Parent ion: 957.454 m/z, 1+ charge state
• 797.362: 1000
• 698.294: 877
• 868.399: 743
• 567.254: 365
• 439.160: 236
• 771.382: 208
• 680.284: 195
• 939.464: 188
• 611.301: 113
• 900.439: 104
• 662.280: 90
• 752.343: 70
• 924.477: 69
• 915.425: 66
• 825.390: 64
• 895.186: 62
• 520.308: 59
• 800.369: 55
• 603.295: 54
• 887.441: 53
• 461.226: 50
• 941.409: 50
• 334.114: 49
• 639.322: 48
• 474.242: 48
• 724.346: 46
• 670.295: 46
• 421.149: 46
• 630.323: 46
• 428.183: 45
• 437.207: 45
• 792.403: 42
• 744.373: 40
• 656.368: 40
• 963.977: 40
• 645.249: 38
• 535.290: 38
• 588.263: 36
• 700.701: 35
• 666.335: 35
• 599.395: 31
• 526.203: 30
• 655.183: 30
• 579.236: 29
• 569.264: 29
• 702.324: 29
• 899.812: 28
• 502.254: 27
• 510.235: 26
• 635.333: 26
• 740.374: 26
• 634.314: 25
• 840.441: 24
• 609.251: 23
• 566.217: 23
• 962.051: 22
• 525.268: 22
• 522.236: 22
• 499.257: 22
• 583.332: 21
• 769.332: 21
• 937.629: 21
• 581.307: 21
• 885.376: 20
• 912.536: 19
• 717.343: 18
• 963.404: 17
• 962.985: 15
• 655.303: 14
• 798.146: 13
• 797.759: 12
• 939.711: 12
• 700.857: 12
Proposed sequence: GEHDKMVAA, 99%
Mods: none; Formula: C39H64N12O14S; Source protein: SH3KBP1-binding protein 1 (SHKBP1, Q8TBC3); Species: Homo sapiens; Precursor neutral mass: 956.447 Da
Annotated peaks: 421.15 -> b4-H2O, 439.16 -> b4, 474.24 -> int DKMV, 510.24 -> int EHDK, 567.25 -> b5, 670.30 -> a6, 680.28 -> b6-H2O, 698.29 -> b6, 771.38 -> y7, 797.36 -> b7, 868.40 -> b8

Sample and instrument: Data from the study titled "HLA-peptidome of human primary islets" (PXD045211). Sample: Homo sapiens. The sample: material: pancreatic islets; clinical group: non-diabetic donor; treatment: none (untreated); extract: HLA class I-bound peptides (W6/32 immunoprecipitation). Peptides analyzed as is, no protease digest. MS instrument: timsTOF SCP.